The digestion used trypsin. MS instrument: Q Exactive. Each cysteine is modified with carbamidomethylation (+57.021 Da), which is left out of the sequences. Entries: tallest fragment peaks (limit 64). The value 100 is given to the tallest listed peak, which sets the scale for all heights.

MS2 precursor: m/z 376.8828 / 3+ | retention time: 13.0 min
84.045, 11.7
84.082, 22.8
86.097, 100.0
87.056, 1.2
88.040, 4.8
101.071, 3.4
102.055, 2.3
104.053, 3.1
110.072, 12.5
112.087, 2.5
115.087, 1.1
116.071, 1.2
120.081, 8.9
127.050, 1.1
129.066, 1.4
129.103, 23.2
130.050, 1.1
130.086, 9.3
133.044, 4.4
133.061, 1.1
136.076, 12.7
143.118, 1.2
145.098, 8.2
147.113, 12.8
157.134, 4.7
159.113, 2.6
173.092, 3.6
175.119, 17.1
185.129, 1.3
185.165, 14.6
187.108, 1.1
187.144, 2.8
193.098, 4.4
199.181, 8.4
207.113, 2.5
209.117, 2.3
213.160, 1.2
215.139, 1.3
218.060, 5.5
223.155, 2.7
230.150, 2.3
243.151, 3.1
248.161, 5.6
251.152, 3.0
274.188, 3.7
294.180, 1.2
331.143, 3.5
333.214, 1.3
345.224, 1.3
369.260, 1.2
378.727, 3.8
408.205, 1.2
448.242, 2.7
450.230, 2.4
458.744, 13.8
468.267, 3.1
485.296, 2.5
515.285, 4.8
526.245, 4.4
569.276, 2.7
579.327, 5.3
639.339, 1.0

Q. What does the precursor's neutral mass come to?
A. 1127.627 Da = 3 × (m/z − 1.00728).

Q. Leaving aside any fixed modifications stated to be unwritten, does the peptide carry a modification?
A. Negative.

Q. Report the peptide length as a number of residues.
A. The peptide has 10 residues.

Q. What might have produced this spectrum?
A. VICGLTPGRR - high

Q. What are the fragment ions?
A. 86.097 = imm. L/I; 112.087 = imm. R-17; 133.044 = imm. C(cam); 175.119 = y1; 185.165 = a2; 187.144 = LT-28 internal; 213.160 = b2; 215.139 = LT internal; 218.060 = CG internal; 243.151 = y4^2+; 331.143 = ICG internal; 378.727 = y7^2+; 450.230 = y8-17^2+; 458.744 = y8^2+; 468.267 = y4-17; 485.296 = y4; 515.285 = y9^2+